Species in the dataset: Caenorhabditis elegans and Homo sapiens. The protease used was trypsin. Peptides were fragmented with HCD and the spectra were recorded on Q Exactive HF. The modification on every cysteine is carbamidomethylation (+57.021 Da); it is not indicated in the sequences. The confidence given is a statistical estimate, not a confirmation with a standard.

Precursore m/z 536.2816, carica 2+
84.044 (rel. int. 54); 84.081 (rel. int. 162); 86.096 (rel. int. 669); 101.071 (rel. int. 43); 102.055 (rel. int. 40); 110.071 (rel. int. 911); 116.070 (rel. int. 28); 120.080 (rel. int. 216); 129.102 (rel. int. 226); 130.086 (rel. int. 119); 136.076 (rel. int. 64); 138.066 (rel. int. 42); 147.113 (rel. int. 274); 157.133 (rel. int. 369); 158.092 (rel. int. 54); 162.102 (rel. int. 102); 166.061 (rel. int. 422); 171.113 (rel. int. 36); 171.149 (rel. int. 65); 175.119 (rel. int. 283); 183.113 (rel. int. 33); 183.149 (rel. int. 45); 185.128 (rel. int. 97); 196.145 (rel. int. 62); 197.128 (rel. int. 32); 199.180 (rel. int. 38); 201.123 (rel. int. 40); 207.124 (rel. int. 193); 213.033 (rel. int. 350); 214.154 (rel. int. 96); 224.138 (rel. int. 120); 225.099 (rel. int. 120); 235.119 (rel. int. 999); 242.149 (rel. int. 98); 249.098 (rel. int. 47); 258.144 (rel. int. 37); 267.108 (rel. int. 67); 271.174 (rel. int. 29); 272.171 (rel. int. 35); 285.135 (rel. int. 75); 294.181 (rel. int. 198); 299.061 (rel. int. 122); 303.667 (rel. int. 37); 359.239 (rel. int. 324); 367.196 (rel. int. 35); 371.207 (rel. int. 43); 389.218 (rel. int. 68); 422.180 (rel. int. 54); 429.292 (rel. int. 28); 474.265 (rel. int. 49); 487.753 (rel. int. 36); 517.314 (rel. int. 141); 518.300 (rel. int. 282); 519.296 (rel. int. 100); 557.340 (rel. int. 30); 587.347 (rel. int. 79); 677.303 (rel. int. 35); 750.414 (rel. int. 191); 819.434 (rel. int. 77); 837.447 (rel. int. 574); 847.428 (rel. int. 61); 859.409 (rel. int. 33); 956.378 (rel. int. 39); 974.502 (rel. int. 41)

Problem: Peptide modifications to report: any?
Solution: Nope.

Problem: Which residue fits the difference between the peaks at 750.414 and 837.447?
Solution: The residue matching the gap of 87.033 is serine (S), residue mass 87.032.

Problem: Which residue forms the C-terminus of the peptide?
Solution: R (arginine).

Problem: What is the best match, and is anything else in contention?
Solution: PHSYLDAIR 0.99

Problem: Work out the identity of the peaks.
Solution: imm(L/I) 86.096; imm(H) 110.071; imm(Y) 136.076; AI-CO internal 157.133; y1-NH3 158.092; y1 175.119; AI internal 185.128; a2 207.124; HS internal 225.099; b2 235.119; y2-NH3 271.174; y5^2 294.181; y3 359.239; y6-NH3^2 367.196; y4 474.265; y8^2 487.753; y5 587.347; y6 750.414; y7-H2O 819.434; y7 837.447; y8 974.502